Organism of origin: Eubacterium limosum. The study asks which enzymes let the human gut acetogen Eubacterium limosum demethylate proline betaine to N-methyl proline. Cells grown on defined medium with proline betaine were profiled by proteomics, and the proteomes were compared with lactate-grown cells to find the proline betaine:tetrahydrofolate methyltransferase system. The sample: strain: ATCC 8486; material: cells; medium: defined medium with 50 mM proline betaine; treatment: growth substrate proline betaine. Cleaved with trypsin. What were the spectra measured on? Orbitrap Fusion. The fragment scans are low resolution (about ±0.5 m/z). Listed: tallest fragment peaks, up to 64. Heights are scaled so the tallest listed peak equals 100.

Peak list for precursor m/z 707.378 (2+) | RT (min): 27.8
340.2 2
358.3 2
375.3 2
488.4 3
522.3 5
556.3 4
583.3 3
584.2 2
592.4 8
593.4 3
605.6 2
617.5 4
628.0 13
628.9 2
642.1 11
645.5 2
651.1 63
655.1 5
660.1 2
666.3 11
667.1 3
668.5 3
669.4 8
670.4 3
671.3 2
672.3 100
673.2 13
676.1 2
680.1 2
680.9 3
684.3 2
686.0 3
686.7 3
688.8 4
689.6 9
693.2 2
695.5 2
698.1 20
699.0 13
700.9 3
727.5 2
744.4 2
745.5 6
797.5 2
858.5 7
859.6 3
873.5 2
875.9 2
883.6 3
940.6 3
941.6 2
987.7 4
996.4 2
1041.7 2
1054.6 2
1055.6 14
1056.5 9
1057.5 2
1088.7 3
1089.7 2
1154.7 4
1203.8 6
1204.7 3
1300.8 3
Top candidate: IPDTELQEEVLK, probability 99%
Calculated monoisotopic mass: 1412.7399 Da
Share of listed intensity explained: 42%
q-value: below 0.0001
Peak labels: {"651.1": "y11^2+", "698.1": "precursor-H2O^2+", "1055.6": "b9", "642.1": "y11-H2O^2+", "1056.5": "b9 M+1", "669.4": "b6", "858.5": "y7", "745.5": "y6", "1203.8": "y10", "617.5": "y5", "1154.7": "b10", "987.7": "y8", "556.3": "b5", "488.4": "y4", "1088.7": "y9", "1204.7": "y10 M+1", "1300.8": "y11", "670.4": "b6 M+1", "859.6": "y7 M+1", "797.5": "b7", "1089.7": "y9 M+1", "727.5": "y6-H2O"}